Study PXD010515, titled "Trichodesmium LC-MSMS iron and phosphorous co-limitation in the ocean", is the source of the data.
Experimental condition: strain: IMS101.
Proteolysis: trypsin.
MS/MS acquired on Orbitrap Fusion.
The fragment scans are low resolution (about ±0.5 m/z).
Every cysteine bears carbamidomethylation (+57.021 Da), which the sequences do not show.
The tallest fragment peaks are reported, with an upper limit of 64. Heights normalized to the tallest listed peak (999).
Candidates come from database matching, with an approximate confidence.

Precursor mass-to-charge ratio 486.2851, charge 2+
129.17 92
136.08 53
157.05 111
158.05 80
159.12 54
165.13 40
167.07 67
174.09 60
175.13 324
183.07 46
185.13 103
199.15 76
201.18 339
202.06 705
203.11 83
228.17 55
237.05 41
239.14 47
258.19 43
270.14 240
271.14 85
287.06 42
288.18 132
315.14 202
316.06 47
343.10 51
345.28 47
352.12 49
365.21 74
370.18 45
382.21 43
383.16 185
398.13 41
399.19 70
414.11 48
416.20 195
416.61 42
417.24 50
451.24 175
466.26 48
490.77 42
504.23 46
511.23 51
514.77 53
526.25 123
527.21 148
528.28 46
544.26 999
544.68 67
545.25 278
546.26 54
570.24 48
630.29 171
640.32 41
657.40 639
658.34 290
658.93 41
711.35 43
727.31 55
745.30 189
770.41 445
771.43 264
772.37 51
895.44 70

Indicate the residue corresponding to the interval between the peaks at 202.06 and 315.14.
The spacing of 113.08 matches leucine or isoleucine (L/I), whose residue mass is 113.08.

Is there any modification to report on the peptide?
The answer is no.

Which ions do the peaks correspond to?
175.13 -> y1, 288.18 -> y2, 416.20 -> y3, 544.26 -> y4, 657.40 -> y5, 770.41 -> y6, 202.06 -> b2, 315.14 -> b3, 157.05 -> y1-H2O, 270.14 -> y2-H2O, 398.13 -> y3-H2O, 399.19 -> y3-NH3, 526.25 -> y4-H2O, 527.21 -> y4-NH3, 640.32 -> y5-NH3, 185.13 -> b2-NH3, 174.09 -> a2, 287.06 -> a3, 658.34 -> y5 M+1, 771.43 -> y6 M+1

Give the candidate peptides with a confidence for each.
SNLIQQIR (0.99)